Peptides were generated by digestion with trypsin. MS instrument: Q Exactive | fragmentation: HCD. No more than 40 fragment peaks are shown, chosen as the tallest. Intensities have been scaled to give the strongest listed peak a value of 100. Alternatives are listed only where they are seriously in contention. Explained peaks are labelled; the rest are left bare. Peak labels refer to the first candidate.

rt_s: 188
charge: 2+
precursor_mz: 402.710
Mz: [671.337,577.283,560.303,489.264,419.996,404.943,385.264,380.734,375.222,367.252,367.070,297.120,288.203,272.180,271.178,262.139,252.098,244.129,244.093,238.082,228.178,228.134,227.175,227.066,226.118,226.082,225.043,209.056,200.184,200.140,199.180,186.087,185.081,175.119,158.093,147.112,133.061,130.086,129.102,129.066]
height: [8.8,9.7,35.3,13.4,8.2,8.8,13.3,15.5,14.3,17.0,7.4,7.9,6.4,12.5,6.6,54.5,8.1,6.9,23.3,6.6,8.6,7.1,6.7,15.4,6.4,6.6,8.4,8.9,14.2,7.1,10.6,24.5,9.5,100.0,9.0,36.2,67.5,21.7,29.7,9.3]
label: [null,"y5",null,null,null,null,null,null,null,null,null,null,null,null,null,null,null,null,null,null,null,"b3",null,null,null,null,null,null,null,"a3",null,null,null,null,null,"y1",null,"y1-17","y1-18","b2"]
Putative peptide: GAVETAEK 90%
Mods: none
Chemical formula: C33H57N9O14
Explained intensity: 17%
Bond coverage: 3 of 7
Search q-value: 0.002
Order not shown by the fragments: G1-A2, E4-E7